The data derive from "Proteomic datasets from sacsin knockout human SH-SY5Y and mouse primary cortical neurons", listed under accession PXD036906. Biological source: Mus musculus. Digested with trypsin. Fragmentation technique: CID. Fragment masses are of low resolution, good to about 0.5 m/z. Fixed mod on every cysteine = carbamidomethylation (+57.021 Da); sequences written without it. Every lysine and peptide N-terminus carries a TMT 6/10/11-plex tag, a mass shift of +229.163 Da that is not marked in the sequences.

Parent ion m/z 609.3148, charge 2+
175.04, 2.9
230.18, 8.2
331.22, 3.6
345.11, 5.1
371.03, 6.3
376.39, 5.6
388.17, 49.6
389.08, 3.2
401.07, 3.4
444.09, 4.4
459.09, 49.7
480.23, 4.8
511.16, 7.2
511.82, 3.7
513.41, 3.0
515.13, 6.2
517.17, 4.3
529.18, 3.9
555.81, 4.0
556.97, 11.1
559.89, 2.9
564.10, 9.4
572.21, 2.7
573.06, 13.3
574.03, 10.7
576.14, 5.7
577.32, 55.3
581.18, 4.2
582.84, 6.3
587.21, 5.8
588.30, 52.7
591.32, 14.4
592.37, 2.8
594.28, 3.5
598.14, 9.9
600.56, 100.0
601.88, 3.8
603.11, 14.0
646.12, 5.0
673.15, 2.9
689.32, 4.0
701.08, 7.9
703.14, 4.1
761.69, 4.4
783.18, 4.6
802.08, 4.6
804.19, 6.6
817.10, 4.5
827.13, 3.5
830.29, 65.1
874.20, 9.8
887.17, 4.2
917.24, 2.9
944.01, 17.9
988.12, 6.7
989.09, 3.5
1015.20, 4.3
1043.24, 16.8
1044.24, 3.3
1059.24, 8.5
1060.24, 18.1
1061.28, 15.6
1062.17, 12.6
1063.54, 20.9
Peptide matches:
- GNNWEGGVR (very strong)
PTMs: only the fixed ones; Molecular formula: C49[13C]4H81N16[15N]O16; Calculated monoisotopic mass: 1216.6152 Da; Precursor mass error: -0.1 ppm; Intensity explained: 39%; Backbone bonds with an ion: 7 of 8; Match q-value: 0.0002; Taxon: Mus musculus; Observed mass: 1216.615 Da
Annotation: 600.56 [parent-H2O++] | 830.29 [b5+] | 388.17 [y4+] | 944.01 [b7+] | 1043.24 [b8+] | 701.08 [b4+] | 371.03 [y4-NH3+] | 515.13 [b3+] | 817.10 [y7+] | 517.17 [y5+] | 887.17 [b6+] | 703.14 [y6+] | 401.07 [b2+] | 1044.24 [b8+ M+1] | 389.08 [y4+ M+1] | 673.15 [a4+] | 175.04 [y1+]